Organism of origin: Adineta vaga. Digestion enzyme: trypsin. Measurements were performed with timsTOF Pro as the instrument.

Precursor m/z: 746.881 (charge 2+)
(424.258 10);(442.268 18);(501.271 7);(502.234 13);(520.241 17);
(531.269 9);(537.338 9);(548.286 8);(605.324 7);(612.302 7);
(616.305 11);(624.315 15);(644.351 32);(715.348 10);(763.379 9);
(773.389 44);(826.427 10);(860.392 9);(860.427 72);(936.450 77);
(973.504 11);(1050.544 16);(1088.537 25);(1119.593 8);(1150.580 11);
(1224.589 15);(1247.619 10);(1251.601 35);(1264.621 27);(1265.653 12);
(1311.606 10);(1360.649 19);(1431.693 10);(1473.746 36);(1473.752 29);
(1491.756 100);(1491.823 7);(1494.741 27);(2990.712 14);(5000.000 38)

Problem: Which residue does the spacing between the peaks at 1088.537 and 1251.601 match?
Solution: Gap: 163.064 | Match: tyrosine (Y) | Residue mass: 163.063

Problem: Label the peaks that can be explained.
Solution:
548.286: y4
763.379: y6
860.427: y7
973.504: y8
1088.537: y9
1251.601: y10
520.241: b4
502.234: b4-H2O

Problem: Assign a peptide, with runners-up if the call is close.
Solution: LQYDLPNTWSQK (prob. 0.98)

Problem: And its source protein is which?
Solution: Glutaminase A (BJG266_LOCUS33413, A0A815ZN44, Adineta steineri), residues 549 to 560 (other genes whose proteins hold it: 4).

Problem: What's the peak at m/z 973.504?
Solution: m/z 973.504 = y8; the last 8 residues (LPNTWSQK), charge 1+.